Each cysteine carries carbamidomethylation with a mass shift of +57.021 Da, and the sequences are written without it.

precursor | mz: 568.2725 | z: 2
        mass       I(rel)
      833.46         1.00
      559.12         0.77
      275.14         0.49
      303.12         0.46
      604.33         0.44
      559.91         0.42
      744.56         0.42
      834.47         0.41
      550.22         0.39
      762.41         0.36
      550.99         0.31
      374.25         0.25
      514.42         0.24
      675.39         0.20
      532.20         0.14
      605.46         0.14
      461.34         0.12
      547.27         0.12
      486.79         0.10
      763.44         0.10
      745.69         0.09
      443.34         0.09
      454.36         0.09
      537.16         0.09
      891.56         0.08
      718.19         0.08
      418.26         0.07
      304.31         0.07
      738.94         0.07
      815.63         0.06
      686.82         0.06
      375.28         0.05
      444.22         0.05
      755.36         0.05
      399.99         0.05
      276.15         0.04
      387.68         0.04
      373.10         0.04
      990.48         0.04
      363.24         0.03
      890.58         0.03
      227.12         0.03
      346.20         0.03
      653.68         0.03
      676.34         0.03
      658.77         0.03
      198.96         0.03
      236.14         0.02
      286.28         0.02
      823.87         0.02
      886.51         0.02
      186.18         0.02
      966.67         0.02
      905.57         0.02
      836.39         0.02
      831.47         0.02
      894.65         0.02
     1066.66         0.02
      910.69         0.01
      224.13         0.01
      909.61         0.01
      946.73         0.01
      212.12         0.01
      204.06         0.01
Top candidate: [Delta:H(2)C(2)]-YLASAGEDQR
Confidence: 85%
Intensity explained: 64% | Cleavages seen: 6 of 9 | Species: Homo sapiens | Observed mass: 1134.530 Da | Residues whose order the peaks leave open: Y1-L2, D8-R10
Matched peaks:
ion	m/z
y3	418.26
y4	547.27
y5	604.33
y6	675.39
y7	762.41
y8	833.46
b3	374.25
b4	461.34
b5	532.20
b4-H2O	443.34
b5-H2O	514.42
a2	275.14
a3	346.20
y2 or b2	303.12
parent-H2O++	559.12
b3 isotope	375.28
y5 isotope	605.46
y6 isotope	676.34
y7 isotope	763.44
y8 isotope	834.47

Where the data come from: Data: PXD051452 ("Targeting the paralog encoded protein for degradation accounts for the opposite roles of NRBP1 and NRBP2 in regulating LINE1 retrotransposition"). The sample was obtained from Homo sapiens. Recorded for this sample: strain: MCF-7; material: cells; extract: immunoprecipitate, in-gel trypsin digest. Proteins were digested with trypsin. Expect fragment mass errors of up to 0.5 m/z.